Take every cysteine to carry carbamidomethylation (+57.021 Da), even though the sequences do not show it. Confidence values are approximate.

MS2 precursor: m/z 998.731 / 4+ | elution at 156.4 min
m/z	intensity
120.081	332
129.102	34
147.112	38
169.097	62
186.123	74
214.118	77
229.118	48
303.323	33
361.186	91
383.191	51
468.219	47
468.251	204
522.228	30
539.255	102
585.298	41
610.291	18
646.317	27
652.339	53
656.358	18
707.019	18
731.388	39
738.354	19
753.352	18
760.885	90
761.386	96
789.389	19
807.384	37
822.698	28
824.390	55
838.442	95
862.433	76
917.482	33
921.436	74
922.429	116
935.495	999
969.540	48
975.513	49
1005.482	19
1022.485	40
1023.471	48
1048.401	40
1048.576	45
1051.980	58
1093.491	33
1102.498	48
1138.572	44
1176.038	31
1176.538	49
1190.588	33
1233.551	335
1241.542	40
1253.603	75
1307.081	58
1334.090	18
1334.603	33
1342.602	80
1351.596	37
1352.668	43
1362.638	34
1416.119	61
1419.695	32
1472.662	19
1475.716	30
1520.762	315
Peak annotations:
935.495,y9
1233.551,b21(2+)
120.081,Imm-F
468.251,y9(2+)
539.255,b9(2+)
838.442,y8
361.186,int GVGF
1342.602,b23(2+)
214.118,int GVG
186.123,int GK
1416.119,b24(2+)
1307.081,b22(2+)
1051.980,b18(2+)
652.339,b11(2+)
1176.538,b20(2+) isotope
1102.498,b19(2+)
229.118,b2
1048.576,y10
585.298,int PPFSGV
147.112,y1
129.102,y1-H2O
1334.603,b23-NH3(2+) isotope
1093.491,b19-H2O(2+)
1190.588,b10
917.482,y9-H2O
1176.038,b20(2+)
1475.716,b13
822.698,b21(3+)
1472.662,b25(2+)
656.358,b6
1334.090,b23-NH3(2+)
Proposed peptide: VEEGKIEYELLDGTMHEETFDFAM(+15.99)LIPPFSGVGFK
Estimated confidence: high, 99%
Calculated monoisotopic mass: 3990.8947 Da
Share of listed intensity explained: 64%
Backbone bonds with an ion: 17 of 34
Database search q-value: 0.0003

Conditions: Sample details: organism: microbial mat metagenome (Epsilon- and Gammaproteobacteria); material: filamentous microbial biofilm; setting: shallow-water marine gas vent, about 3 m depth; extract: total protein, Laemmli buffer and urea, in-gel trypsin digest; method: label-free nanoLC-MS/MS, C18, Q Exactive HF, data-dependent acquisition. For digestion, trypsin was used.